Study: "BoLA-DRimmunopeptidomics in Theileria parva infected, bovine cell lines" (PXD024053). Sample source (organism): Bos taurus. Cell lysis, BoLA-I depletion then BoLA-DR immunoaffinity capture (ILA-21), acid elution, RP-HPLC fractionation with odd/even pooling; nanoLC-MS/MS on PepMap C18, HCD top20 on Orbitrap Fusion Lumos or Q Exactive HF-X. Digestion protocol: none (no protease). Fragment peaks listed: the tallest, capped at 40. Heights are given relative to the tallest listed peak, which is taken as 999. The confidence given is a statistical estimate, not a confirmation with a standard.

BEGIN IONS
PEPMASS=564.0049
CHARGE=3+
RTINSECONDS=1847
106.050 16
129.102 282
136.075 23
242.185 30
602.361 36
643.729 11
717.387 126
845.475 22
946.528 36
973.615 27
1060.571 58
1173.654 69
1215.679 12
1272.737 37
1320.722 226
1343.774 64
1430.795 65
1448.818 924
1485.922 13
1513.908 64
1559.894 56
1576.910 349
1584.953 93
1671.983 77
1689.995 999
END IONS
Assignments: 106.050 is y1; 602.361 is y6; 717.387 is y7; 845.475 is y8; 946.528 is y9; 1060.571 is y10; 1173.654 is y11; 1320.722 is y12; 1448.818 is y13; 1576.910 is y14; 242.185 is b2; 973.615 is b8; 1513.908 is b13; 1584.953 is b14; 1430.795 is y13-H2O; 1559.894 is y14-NH3; 1485.922 is a13; 1689.995 is p
Peptide candidates:
1. LKKFLNTKDGRLVAS (prob. 0.99)
Molecular formula: C76H132N22O21
Precursor mass error: -0.5 ppm
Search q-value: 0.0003
From protein: Centrosomal protein 43 (CEP43, Q2YDD1)
Protein's organism: Bos taurus
Measured neutral mass: 1688.993 Da
Residues the ladder does not order: G10-V13